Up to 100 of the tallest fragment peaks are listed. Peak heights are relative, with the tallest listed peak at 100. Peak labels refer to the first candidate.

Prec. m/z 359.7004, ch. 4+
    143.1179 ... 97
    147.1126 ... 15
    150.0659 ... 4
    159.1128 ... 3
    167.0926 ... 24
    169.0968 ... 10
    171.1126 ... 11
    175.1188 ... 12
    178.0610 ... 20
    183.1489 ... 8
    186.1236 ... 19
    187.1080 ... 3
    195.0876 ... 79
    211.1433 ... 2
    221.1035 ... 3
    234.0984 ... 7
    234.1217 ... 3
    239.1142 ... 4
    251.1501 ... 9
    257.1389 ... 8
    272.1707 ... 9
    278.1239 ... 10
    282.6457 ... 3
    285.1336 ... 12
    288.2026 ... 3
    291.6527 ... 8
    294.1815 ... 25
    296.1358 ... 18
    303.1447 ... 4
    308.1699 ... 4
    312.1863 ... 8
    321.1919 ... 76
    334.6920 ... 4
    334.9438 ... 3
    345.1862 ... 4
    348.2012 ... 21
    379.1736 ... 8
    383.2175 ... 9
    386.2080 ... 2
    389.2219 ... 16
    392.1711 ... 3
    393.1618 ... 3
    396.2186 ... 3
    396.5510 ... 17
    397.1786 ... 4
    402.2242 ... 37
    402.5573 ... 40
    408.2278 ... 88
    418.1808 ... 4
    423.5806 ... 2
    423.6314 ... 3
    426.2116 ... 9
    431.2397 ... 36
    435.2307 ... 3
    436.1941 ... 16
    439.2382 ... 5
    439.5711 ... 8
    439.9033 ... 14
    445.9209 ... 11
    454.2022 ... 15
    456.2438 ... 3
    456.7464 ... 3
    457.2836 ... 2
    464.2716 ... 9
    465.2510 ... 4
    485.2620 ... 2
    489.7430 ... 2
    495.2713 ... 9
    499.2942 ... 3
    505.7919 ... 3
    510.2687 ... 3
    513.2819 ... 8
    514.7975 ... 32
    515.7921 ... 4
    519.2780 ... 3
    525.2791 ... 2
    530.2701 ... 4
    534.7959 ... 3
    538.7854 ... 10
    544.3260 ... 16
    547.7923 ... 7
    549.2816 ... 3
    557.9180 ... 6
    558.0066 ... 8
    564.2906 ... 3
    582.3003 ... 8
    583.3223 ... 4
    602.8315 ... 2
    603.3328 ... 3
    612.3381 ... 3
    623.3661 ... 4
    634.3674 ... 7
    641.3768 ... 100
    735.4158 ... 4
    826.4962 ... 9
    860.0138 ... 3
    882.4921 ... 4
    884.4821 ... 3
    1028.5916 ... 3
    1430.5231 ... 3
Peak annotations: y(1) at 147.1126; y(2) at 294.1815; y(3) at 431.2397; y(4) at 544.3260; y(5) at 641.3768; y(5)²⁺ at 321.1919; y(7) at 826.4962; y(8)²⁺ at 464.2716; y(9) at 1028.5916; y(9)²⁺ at 514.7975; y(10)²⁺ at 583.3223; y(10)³⁺ at 389.2219; y(11)³⁺ at 408.2278; y(12)³⁺ at 445.9209; y(12)⁴⁺ at 334.6920; y(9)-H2O²⁺ at 505.7919; y(11)-H2O²⁺ at 602.8315; y(11)-NH3²⁺ at 603.3328; a(2) at 186.1236; int(GHT-H2O) at 278.1239; int(GHT) at 296.1358; int(IGH) at 308.1699; int(PLH) at 348.2012; int(PLHF) at 495.2713; y(12)⁴⁺ 13C at 334.9438
Likeliest peptide: [+43.0058]-GIGHTTGKPLHFK (confidence 99%)
Modified residues: carbamylation on the N-terminus
Molecular formula: C65H102N20O17
Theoretical neutral mass: 1434.7732 Da
Share of listed intensity explained: 44%
Bonds covered: 11 of 12
Organism: Homo sapiens
Neutral mass: 1434.772 Da
Residues whose order the peaks leave open: G7-K8

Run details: In terms of species, the sample is from Homo sapiens. Experimental condition: strain: NB4; material: cells; medium: RPMI-1640; method: label-free nanoLC-MS/MS, Q Exactive, Top10 HCD. Digest: trypsin. Peptide fragmentation: HCD.